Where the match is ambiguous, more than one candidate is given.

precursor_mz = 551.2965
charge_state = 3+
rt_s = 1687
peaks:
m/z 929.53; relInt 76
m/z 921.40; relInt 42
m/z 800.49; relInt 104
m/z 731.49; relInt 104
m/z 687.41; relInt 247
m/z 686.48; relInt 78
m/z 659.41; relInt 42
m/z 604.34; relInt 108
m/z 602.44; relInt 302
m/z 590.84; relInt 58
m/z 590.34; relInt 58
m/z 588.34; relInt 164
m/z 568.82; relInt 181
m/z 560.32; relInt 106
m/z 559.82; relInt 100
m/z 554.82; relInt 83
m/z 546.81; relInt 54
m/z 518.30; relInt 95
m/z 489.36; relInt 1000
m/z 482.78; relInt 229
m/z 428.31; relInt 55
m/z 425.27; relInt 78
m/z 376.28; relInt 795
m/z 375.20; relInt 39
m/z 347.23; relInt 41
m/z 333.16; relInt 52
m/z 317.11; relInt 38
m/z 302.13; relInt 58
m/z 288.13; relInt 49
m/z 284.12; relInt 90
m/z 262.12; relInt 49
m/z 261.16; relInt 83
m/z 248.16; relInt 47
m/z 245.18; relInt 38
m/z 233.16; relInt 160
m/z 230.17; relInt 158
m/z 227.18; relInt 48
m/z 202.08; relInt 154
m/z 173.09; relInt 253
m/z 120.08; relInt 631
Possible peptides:
1. IFNSDTNEEILK(tmt), 0.99
Bonds covered: 6 of 11
Neutral mass: 1650.868 Da
Matched peaks: 120.08 immonium F; 227.18 internal-IL; 230.17 cleaved tag; 233.16 a2; 245.18 y2²⁺; 261.16 b2; 262.12 internal-FN; 317.11 internal-NSD; 375.20 b3; 376.28 y1; 489.36 y2; 602.44 y3; 731.49 y4; 921.40 b8

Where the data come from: Origin (species): Chryseobacterium sp. P567. The digestion used trypsin. These are HCD spectra acquired on Orbitrap Exploris 480.